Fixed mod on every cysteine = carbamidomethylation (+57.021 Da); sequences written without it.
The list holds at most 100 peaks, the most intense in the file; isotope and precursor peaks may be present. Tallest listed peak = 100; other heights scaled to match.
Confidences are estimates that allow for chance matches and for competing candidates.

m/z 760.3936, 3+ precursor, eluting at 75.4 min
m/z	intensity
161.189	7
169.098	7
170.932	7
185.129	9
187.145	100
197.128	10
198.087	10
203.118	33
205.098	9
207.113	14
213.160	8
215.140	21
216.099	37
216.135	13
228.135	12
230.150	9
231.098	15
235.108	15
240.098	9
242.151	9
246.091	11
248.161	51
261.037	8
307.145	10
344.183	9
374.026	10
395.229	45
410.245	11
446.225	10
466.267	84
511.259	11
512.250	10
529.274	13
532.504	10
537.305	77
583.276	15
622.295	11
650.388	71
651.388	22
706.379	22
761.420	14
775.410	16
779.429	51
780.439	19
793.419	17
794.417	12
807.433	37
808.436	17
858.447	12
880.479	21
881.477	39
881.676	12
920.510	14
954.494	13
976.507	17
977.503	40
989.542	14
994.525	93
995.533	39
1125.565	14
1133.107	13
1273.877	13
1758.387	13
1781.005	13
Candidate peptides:
  TLSKTEFLSFMNTELAAFTK [0.99]
Modified residues: none | Formula: C104H163N23O32S | Cleavages seen: 12 of 19 | Source protein: Protein S100-A11 (S100A11, P31949)
Labelled peaks:
y2 248.16
y3 395.23
y4 466.27
y5 537.31
y6 650.39
y7 779.43
y8 880.48
y9 994.53
y10 1125.57
b2 215.14
b7 807.43
b8 920.51
y2-H2O 230.15
y9-H2O 976.51
y9-NH3 977.50
b2-H2O 197.13
a2 187.15
int LA 185.13
int NT-H2O 198.09
int SF-CO 207.11
int NT 216.10
int SK 216.14
int TE 231.10
int SF 235.11
int MN 246.09
int TEL 344.18
int SKTE 446.23
y6 M+1 651.39
y7 M+1 780.44
b7 M+1 808.44
y9 M+1 995.53

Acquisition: The origin of the sample is Homo sapiens. Recorded for this sample: material: cultured colon cancer cells; method: Q Exactive LC-MS/MS. Precursors were fragmented using HCD.